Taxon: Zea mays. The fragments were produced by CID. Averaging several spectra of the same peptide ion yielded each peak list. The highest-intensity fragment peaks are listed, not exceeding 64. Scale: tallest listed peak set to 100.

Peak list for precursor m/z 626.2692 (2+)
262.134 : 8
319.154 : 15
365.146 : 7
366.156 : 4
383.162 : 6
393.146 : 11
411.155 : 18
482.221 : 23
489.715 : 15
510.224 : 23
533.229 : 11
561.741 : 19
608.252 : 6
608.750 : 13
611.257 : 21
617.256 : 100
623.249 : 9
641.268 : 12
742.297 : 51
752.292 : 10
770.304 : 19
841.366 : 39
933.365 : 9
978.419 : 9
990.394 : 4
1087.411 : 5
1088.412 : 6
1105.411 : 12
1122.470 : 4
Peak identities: 262.134 (y2 +DK) | 319.154 (y3 +G) | 482.221 (y4 +Y) | 611.257 (y5 +E) | 742.297 (y6 +M) | 841.366 (y7 +V) | 978.419 (y8 +H) | 489.715 (y8²⁺) | 533.229 (y9²⁺ +S) | 1122.470 (y10 +G) | 561.741 (y10²⁺) | 411.155 (b4) | 510.224 (b5 +V) | 641.268 (b6 +M) | 770.304 (b7 +E) | 933.365 (b8 +Y) | 990.394 (b9 +G) | 1105.411 (b10 +D) | 393.146 (b4-H2O) | 623.249 (b6-H2O) | 752.292 (b7-H2O) | 1087.411 (b10-H2O) | 383.162 (a4) | 617.256 (prec-H2O²⁺) | 1088.412 (b10-H2O M+1)
Match: EGSHVMEYGDK
Estimated probability: 99%
Other possibilities: none close
Formula: C52H78N14O20S
Monoisotopic mass: 1250.5238 Da
Share of listed intensity explained: 94%
Cleavages seen: 10 of 10
Order not fixed by the main ion series: none